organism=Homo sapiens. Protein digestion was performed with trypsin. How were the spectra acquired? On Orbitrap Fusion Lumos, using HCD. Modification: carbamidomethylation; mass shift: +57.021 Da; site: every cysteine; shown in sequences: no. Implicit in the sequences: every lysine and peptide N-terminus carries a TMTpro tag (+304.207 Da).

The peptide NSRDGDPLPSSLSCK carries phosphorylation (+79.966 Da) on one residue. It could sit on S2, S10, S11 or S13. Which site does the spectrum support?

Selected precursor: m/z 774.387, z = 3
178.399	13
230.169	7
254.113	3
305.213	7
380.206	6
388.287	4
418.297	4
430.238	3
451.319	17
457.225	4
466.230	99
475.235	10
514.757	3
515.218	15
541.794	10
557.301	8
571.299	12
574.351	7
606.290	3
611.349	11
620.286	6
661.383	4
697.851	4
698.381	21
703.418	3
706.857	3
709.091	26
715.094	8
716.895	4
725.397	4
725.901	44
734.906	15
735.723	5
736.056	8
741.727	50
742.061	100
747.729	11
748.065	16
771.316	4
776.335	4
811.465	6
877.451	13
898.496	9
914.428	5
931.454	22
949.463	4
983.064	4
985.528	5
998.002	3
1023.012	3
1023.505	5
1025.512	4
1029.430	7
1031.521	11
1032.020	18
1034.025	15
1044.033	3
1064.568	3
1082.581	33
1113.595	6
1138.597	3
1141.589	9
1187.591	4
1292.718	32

The signal assigned to b6++ at 515.218, y7 at 1082.581 and y9 at 1292.718 is compatible with S2 and not with S10. Compatible with b6++ at 515.218, y7 at 1082.581 and y9 at 1292.718: S2. Not compatible: S11. y3 at 698.381, y7 at 1082.581 and y9 at 1292.718 can be explained by S2 but not by S13. Answer: S2 (NS(+79.97)RDGDPLPSSLSCK).

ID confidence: near certain, 99%
Fragment matches: 305.213 whole tag, 380.206 b4-H3PO4++, 451.319 y1, 466.230 b6-H3PO4++, 514.757 b7-H3PO4++, 515.218 b6++, 541.794 y7++, 571.299 b8-H3PO4++, 611.349 y2, 620.286 b8++, 698.381 y3, 706.857 b11-H3PO4++, 741.727 prec-H3PO4+++, 742.061 prec-H3PO4+++ isotope, 811.465 y4, 898.496 y5, 931.454 b6-H3PO4, 985.528 y6, 1029.430 b6, 1064.568 y7-H2O, 1082.581 y7, 1141.589 b8-H3PO4, 1292.718 y9